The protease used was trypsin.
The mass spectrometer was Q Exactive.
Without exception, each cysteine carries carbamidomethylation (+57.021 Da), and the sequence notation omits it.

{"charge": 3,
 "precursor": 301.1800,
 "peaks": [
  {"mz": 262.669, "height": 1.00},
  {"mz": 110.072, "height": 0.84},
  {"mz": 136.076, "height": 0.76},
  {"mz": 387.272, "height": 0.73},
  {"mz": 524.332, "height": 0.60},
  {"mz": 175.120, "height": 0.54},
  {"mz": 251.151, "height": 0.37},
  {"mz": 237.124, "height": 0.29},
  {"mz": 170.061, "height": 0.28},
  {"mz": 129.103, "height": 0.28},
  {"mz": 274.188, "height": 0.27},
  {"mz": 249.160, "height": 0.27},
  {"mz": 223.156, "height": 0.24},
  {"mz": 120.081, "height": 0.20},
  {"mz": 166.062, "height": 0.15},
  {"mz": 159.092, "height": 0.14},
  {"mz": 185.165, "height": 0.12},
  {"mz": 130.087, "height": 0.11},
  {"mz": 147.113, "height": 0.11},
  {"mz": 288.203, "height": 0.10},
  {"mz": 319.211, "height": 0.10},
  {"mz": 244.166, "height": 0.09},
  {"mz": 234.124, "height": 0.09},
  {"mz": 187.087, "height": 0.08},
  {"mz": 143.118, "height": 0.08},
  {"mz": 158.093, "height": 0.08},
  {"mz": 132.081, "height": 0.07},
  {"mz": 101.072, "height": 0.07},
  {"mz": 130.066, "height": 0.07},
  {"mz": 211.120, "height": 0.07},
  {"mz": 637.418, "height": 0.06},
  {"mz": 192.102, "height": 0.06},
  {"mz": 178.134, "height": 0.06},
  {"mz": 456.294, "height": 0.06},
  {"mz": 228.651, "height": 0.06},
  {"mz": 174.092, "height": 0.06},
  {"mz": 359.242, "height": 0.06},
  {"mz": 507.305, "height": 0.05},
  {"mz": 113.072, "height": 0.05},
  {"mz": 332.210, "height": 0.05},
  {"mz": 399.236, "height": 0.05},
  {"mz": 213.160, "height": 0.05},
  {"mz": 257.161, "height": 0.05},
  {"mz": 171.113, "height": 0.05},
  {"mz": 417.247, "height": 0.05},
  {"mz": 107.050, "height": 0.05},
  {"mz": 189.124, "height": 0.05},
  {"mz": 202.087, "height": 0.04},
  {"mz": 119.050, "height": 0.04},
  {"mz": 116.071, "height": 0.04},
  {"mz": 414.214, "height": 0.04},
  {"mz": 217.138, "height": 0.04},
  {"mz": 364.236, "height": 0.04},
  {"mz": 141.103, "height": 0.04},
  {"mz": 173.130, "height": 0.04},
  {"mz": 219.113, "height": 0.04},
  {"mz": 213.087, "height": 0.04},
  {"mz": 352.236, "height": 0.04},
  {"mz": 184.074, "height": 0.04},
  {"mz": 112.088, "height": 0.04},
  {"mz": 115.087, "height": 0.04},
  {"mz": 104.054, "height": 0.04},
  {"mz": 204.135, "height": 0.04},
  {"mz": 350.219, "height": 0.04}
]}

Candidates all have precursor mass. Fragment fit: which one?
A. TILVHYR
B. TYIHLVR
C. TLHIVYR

B, which is TYIHLVR.

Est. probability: 0.99
Identified fragments: H immonium 110.07, R-NH3 immonium 112.09, Y immonium 136.08, y1-NH3 158.09, y1 175.12, internal LV-CO 185.17, internal LV 213.16, internal IH-CO 223.16, a2 237.12, internal IH 251.15, y2-NH3 257.16, y4++ 262.67, y2 274.19, y5++ 319.21, internal HLV 350.22, internal IHL 364.24, y3 387.27, internal YIH 414.21, y4-NH3 507.31, y4 524.33, y5 637.42